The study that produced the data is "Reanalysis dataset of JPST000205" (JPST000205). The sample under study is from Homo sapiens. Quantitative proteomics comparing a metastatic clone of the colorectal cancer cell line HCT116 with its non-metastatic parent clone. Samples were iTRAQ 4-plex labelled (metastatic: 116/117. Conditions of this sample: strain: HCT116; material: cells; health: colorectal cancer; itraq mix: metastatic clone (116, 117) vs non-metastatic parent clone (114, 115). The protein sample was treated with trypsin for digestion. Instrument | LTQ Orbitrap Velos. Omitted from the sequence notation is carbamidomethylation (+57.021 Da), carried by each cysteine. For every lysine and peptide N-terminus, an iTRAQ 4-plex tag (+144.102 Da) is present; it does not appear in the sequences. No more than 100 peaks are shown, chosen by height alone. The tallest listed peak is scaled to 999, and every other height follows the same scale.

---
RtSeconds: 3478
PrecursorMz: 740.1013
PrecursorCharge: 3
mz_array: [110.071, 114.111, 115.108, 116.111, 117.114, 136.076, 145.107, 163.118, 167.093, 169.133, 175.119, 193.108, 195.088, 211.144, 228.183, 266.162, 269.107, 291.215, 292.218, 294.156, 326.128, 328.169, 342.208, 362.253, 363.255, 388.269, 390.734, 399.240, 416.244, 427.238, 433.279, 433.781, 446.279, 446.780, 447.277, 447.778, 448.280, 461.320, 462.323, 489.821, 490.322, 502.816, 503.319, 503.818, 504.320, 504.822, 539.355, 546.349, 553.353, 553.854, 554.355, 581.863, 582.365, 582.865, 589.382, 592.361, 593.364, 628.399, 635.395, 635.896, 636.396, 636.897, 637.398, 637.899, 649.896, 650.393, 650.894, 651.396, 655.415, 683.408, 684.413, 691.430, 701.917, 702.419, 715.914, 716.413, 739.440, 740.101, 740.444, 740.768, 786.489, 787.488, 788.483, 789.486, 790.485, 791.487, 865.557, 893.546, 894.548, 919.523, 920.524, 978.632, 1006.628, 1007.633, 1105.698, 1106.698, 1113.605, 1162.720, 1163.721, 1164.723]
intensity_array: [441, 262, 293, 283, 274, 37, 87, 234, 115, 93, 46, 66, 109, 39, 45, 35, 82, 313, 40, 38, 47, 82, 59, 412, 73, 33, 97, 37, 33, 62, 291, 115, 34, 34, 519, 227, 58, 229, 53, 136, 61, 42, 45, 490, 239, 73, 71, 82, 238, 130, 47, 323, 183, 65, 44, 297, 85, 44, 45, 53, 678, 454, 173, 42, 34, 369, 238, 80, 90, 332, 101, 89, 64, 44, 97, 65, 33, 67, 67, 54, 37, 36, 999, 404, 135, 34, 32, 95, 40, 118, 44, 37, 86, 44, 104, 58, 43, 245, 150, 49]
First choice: EKHPLLVGHMPVMVAK (firm)
Modified residues: only the fixed ones
Monoisotopic mass: 2217.2855 Da
Precursor mass error: -1.6 ppm
Bonds covered: 14 of 15
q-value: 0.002
Peak labels: [(110.071, "imm H"), (114.111, "reporter ion"), (115.108, "reporter ion"), (116.111, "reporter ion"), (117.114, "reporter ion"), (145.107, "intact tag"), (167.093, "internal-GH-CO"), (195.088, "internal-GH"), (211.144, "internal-PL"), (269.107, "internal-HM"), (291.215, "y1"), (292.218, "y1 13C"), (294.156, "internal-VGH"), (326.128, "internal-GHM"), (328.169, "internal-MPV"), (342.208, "b3++"), (362.253, "y2"), (363.255, "y2 13C"), (390.734, "b4++"), (427.238, "internal-PVMV"), (447.277, "b5++"), (447.778, "b5++ 13C"), (448.280, "b5++ 13C2"), (461.320, "y3"), (462.323, "y3 13C"), (503.818, "b6++"), (504.320, "b6++ 13C"), (504.822, "b6++ 13C2"), (546.349, "b2"), (553.353, "b7++"), (553.854, "b7++ 13C"), (554.355, "b7++ 13C2"), (581.863, "b8++"), (582.365, "b8++ 13C"), (582.865, "b8++ 13C2"), (592.361, "y4"), (593.364, "y4 13C"), (650.393, "b9++"), (650.894, "b9++ 13C"), (651.396, "b9++ 13C2"), (655.415, "a3"), (683.408, "b3"), (684.413, "b3 13C"), (691.430, "y5"), (715.914, "b10++"), (716.413, "b10++ 13C"), (740.101, "p+++"), (740.444, "p+++ 13C"), (740.768, "p+++ 13C2"), (788.483, "y6"), (789.486, "y6 13C"), (790.485, "y6 13C2"), (791.487, "y6 13C3"), (865.557, "a5"), (893.546, "b5"), (894.548, "b5 13C"), (919.523, "y7"), (920.524, "y7 13C"), (978.632, "a6"), (1006.628, "b6"), (1007.633, "b6 13C"), (1105.698, "b7"), (1106.698, "b7 13C"), (1113.605, "y9"), (1162.720, "b8"), (1163.721, "b8 13C"), (1164.723, "b8 13C2")]